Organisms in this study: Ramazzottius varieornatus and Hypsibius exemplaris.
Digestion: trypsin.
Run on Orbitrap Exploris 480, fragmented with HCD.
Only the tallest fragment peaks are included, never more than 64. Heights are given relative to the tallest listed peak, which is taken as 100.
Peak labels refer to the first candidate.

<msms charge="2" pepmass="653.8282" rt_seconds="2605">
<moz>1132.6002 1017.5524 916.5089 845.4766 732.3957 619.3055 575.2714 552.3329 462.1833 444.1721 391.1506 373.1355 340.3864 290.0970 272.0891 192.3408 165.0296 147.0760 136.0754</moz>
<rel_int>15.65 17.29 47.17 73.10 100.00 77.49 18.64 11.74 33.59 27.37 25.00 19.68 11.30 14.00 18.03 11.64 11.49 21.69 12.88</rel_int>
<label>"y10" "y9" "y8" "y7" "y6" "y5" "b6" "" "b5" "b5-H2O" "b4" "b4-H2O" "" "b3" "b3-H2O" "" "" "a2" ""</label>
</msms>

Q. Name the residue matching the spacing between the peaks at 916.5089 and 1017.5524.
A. The peaks are 101.0435 apart, matching threonine (T) with residue mass 101.0477.

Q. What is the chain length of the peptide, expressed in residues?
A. 12 residues.

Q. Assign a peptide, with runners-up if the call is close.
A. SSDTAILSQEQK (confidence 99%)

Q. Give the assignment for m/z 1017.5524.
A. For m/z 1017.5524, the assignment is y9: the last 9 residues (TAILSQEQK), charge 1+.